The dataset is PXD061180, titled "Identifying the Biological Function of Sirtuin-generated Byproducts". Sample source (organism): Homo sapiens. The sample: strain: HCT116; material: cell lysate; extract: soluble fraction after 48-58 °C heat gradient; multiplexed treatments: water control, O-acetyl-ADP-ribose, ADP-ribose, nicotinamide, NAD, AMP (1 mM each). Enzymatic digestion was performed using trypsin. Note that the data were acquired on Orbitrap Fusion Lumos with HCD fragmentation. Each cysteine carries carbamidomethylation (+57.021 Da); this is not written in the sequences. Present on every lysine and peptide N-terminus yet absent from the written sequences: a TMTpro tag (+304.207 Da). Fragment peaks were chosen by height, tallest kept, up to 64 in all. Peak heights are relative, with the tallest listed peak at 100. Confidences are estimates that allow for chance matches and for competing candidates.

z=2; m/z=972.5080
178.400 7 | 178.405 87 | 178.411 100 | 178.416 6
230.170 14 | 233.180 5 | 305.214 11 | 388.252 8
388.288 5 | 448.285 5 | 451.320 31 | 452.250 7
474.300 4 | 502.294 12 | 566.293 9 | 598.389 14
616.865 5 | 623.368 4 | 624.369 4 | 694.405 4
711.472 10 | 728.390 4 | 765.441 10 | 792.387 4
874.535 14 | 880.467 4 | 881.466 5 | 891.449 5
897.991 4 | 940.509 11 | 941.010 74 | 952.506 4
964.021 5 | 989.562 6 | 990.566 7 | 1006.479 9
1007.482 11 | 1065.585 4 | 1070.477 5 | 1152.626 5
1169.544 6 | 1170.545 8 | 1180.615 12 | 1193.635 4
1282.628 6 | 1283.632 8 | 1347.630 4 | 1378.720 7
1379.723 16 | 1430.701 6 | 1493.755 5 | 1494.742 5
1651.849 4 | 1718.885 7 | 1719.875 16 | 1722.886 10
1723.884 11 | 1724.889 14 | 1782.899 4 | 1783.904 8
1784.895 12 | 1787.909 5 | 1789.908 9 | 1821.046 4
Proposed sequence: M(ox)NPEYDYLFK
Probability correct: 0.99
Competing matches: none found
Modifications: oxidation on M1
Formula: C78[13C]14H136N14[15N]4O25S
Theoretical neutral mass: 1942.9996 Da
Error: +1.0 ppm
Backbone bonds with an ion: 8 of 9
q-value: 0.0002
Residues whose order the peaks leave open: P3-E4
Peak labels:
305.214 → intact tag
451.320 → y1
452.250 → b1
502.294 → b2-CH4SO
566.293 → b2
598.389 → y2
711.472 → y3
728.390 → b4-CH4SO
792.387 → b4
874.535 → y4
891.449 → b5-CH4SO
940.509 → p-CH4SO++
989.562 → y5
990.566 → y5 isotope
1006.479 → b6-CH4SO
1007.482 → b6-CH4SO isotope
1070.477 → b6
1152.626 → y6
1169.544 → b7-CH4SO
1170.545 → b7-CH4SO isotope
1282.628 → b8-CH4SO
1283.632 → b8-CH4SO isotope
1378.720 → y8